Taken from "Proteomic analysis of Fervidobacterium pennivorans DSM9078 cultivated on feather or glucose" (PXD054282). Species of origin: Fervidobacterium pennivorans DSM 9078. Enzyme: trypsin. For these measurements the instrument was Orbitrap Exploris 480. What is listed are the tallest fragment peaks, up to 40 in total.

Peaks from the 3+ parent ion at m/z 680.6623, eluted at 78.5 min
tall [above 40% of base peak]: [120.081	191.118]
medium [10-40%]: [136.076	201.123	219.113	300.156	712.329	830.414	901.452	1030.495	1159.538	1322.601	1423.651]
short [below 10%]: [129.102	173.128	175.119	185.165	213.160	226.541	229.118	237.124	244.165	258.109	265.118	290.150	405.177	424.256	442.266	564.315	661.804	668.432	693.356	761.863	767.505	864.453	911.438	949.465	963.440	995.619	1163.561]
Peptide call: FAADLVTYEEAHEFIER
Reliability: almost certain
Elemental formula: C93H134N22O30
Calculated mass: 2038.9636 Da
Share of listed intensity explained: 87%
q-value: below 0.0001
From protein: Hydrogenase, Fe-only (Ferpe_0862, H9UBT3)
Organism: Fervidobacterium pennivorans
Residues the ladder does not order: F1-A2, F14-E16
Marked peaks: y1 (175.119); y4 (564.315); y5 (693.356); y6 (830.414); y7 (901.452); y8 (1030.495); y9 (1159.538); y10 (1322.601); y10 2+ (661.804); y11 (1423.651); y11 2+ (712.329); y12 2+ (761.863); y15 2+ (911.438); b2 (219.113); b3 (290.150); b4 (405.177); a2 (191.118); int. VT-CO (173.128); int. LV-CO (185.165); int. VT (201.123); int. LV (213.160); int. DL (229.118); int. TY-CO (237.124); int. AAD (258.109); int. TY (265.118); int. ADL (300.156); F immonium (120.081); Y immonium (136.076)